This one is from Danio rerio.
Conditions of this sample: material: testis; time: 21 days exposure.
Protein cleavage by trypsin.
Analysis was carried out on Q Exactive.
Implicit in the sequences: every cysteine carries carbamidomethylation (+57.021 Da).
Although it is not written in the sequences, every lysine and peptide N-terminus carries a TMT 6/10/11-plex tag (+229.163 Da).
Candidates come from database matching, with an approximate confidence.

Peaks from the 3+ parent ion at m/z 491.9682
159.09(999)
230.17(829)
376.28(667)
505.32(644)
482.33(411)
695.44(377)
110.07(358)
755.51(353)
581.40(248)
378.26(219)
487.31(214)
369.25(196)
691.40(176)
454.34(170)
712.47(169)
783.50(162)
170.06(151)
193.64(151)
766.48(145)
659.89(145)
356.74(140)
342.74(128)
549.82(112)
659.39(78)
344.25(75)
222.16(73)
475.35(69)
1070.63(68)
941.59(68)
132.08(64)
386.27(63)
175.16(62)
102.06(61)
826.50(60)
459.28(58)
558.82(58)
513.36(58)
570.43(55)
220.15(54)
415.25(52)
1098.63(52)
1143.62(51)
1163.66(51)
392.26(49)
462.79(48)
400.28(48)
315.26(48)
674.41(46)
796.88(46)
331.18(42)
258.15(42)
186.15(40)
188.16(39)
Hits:
- RLVNAWEK (99%)
Calculated mass: 1472.8869 Da | Precursor error: -2.8 ppm | Bond coverage: 5 of 7 | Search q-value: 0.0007 | Source protein: Apolipoprotein A-II (apoa2, B3DFP9) | Measured neutral mass: 1472.883 Da
Matched peaks: 376.28 (y_1 +K), 505.32 (y_2 +E), 691.40 (y_3 +W), 386.27 (b_1 +R), 193.64 (b_1^2+), 712.47 (b_4 +LVN), 356.74 (b_4^2+), 783.50 (b_5 +A), 392.26 (b_5^2+), 1098.63 (b_7 +WE), 549.82 (b_7^2+), 487.31 (y_2-18), 1070.63 (y_7-18), 482.33 (b_2-17), 581.40 (b_3-17), 695.44 (b_4-17), 766.48 (b_5-17), 570.43 (a_3), 755.51 (a_5), 102.06 (imm(E)), 159.09 (imm(W)), 230.17 (tag ion)